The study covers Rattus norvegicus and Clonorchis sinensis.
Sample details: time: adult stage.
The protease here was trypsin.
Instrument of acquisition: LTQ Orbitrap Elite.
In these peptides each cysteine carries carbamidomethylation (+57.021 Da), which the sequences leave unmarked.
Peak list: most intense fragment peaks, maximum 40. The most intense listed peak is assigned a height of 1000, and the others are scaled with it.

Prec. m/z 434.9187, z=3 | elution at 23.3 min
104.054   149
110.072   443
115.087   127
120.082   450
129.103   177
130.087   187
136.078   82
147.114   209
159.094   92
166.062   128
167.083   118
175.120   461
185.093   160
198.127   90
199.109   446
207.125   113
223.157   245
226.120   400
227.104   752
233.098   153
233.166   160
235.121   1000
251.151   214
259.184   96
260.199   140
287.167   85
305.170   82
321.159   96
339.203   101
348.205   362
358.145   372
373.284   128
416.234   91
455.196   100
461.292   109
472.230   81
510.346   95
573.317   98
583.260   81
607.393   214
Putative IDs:
1) PEMPQLPHILK, 0.99
Modified residues: none; Molecular formula: C60H99N15O15S; Matched intensity: 48%; Bonds covered: 9 of 10; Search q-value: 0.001; Measured neutral mass: 1301.734 Da; Residues the ladder does not order: P1-E2
Assigned peaks:
104.054   149 <immonium M>
110.072   443 <immonium H>
115.087   127 <?>
120.082   450 <?>
129.103   177 <y1-H2O>
130.087   187 <y1-NH3>
136.078   82 <?>
147.114   209 <y1>
159.094   92 <?>
166.062   128 <?>
167.083   118 <?>
175.120   461 <?>
185.093   160 <?>
198.127   90 <?>
199.109   446 <a2>
207.125   113 <?>
223.157   245 <?>
226.120   400 <?>
227.104   752 <b2>
233.098   153 <?>
233.166   160 <?>
235.121   1000 <?>
251.151   214 <?>
259.184   96 <?>
260.199   140 <y2>
287.167   85 <?>
305.170   82 <?>
321.159   96 <?>
339.203   101 <int. PQL>
348.205   362 <int. LPH>
358.145   372 <b3>
373.284   128 <y3>
416.234   91 <?>
455.196   100 <b4>
461.292   109 <int. LPHI>
472.230   81 <?>
510.346   95 <y4>
573.317   98 <int. PQLPH>
583.260   81 <b5>
607.393   214 <y5>